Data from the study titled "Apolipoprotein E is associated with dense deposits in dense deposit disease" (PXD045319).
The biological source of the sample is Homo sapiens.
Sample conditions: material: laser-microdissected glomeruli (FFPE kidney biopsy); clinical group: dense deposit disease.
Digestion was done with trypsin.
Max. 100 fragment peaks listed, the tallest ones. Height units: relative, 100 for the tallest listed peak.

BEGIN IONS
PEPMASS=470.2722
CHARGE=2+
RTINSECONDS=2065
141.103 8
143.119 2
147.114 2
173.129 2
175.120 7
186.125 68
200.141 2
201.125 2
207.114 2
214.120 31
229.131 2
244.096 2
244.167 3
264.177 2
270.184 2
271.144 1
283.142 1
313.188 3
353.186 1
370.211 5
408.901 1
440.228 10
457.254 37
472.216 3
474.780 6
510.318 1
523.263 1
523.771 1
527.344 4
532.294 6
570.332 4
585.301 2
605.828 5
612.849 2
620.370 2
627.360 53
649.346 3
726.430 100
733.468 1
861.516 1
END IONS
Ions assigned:
y1	175.120
y4	457.254
y4++	229.131
y6	627.360
y7	726.430
b2	214.120
b3	313.188
b4	370.211
y4-NH3	440.228
a2	186.125
internal-VGL	270.184
internal-PGQ	283.142
Proposed peptide: [Carbamidomethyl]-GVVGLPGQR
Posterior probability: 65%
Competing matches: none